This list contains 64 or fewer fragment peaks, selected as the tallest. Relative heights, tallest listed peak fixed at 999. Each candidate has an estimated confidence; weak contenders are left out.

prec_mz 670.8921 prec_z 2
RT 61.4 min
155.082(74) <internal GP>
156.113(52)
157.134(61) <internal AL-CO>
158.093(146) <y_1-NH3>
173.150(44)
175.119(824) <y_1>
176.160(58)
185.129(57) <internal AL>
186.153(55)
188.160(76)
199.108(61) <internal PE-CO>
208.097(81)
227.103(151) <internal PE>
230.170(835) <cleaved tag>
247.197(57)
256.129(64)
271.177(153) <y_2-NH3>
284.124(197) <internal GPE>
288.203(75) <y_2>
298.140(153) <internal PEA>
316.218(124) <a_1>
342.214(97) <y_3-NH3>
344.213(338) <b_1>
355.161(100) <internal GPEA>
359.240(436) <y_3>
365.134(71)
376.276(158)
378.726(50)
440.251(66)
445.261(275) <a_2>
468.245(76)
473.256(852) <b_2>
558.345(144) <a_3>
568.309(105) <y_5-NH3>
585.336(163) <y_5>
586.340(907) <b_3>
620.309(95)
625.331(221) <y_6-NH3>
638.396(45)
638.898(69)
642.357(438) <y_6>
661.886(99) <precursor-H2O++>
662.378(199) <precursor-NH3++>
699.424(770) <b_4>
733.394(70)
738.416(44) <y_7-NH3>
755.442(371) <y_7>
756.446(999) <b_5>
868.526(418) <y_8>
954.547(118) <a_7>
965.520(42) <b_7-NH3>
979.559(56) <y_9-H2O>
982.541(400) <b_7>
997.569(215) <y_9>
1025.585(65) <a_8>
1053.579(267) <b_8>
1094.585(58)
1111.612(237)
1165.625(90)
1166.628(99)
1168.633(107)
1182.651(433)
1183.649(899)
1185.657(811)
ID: [+229.1629]-NELLGPEALR [99%]
Neutral mass: 1339.770 Da
Residues the ladder does not order: P6-E7

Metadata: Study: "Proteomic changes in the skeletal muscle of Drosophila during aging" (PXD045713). Organism of origin: Drosophila melanogaster. Experimental condition: run type: fraction series; strain: w1118; material: thorax (skeletal muscle), male; mixed conditions: age 1 week and 8 weeks; fraction: 13. Protein digestion was performed with trypsin. Run on Orbitrap Fusion, fragmented with HCD.